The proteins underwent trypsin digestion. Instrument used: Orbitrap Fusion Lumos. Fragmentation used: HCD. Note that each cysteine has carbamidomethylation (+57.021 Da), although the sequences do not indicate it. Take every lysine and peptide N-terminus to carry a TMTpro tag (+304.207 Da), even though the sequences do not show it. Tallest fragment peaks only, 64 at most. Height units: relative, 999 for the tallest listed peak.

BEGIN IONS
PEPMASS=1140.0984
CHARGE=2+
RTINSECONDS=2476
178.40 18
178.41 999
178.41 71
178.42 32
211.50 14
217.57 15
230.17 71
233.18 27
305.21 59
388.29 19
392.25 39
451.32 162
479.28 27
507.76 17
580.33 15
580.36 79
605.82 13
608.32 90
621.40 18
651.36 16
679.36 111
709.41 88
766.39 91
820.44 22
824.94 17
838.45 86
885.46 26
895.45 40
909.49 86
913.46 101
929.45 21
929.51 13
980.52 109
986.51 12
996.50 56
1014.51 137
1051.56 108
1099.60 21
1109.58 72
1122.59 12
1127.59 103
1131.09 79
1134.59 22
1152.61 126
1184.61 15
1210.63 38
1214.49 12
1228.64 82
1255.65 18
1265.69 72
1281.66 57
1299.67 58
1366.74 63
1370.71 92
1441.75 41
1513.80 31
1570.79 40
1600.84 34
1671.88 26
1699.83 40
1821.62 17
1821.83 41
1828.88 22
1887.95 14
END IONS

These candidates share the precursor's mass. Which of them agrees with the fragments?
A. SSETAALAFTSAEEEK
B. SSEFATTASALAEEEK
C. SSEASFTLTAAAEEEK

Option C, SSEASFTLTAAAEEEK. Matched ions (b and y): 15 for A, 15 for B and 29 for C.

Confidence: almost certain, 99%
Interpreted peaks: whole tag = 305.21; b1 = 392.25; y1 = 451.32; b2 = 479.28; a3 = 580.33; y2 = 580.36; b3 = 608.32; a4 = 651.36; b4 = 679.36; y3 = 709.41; b5 = 766.39; y4-H2O = 820.44; y4 = 838.45; a6 = 885.46; b6-H2O = 895.45; y5 = 909.49; b6 = 913.46; y6 = 980.52; a7 = 986.51; b7-H2O = 996.50; b7 = 1014.51; y7 = 1051.56; a8 = 1099.60; b8-H2O = 1109.58; b8 = 1127.59; precursor-H2O(2+) = 1131.09; y8-H2O = 1134.59; y8 = 1152.61; b9-H2O = 1210.63; b9 = 1228.64; y9 = 1265.69; b10-H2O = 1281.66; b10 = 1299.67; y10 = 1366.74; b11 = 1370.71; b12 = 1441.75; y11 = 1513.80; b13 = 1570.79; y12 = 1600.84; y13 = 1671.88; b14 = 1699.83; b15 = 1828.88; y15 = 1887.95